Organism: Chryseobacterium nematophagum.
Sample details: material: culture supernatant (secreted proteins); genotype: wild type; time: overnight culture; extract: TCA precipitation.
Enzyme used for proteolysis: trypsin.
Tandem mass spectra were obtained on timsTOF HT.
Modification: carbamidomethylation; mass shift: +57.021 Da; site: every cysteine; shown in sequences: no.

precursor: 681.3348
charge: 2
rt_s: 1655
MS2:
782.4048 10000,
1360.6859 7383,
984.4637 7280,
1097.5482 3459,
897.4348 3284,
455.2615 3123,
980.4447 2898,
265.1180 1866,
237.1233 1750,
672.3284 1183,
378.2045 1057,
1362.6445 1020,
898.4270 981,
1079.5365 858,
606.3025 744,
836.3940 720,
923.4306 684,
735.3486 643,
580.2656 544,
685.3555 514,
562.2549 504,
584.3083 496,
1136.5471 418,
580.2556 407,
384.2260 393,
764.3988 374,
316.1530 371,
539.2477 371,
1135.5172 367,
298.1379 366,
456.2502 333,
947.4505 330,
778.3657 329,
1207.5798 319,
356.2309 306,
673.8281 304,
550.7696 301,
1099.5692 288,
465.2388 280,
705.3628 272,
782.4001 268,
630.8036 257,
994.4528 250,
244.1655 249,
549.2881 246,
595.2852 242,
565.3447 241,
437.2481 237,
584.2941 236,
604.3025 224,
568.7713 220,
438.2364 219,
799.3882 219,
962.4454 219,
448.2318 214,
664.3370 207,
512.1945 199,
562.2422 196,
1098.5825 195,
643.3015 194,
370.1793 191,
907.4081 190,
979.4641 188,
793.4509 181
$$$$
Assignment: TYLSDPTQ(+0.98)PNPK
Confidence in the match: 0.99
Next best: -
Theoretical neutral mass: 1360.6511 Da
Error: +2.9 ppm
Bond coverage: 9 of 11
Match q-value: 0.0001
Peaks accounted for: {"y2 +PK": 244.1655, "y4 +PN": 455.2615, "y5 +Q(+0.98)": 584.3083, "y6 +T": 685.3555, "y7 +P": 782.4048, "y8 +D": 897.4348, "y9 +S": 984.4637, "y10 +L": 1097.5482, "y10++": 549.2881, "y11++ +Y": 630.8036, "b2 +TY": 265.1180, "b3 +L": 378.2045, "b4 +S": 465.2388, "b5 +D": 580.2656, "b7 +PT": 778.3657, "b8 +Q(+0.98)": 907.4081, "y4-NH3": 438.2364, "y7-H2O": 764.3988, "y10-H2O": 1079.5365, "b5-H2O": 562.2549, "a2": 237.1233, "precursor-H2O++": 672.3284, "int. LSD": 316.1530, "int. PTQ(+0.98)PN": 539.2477}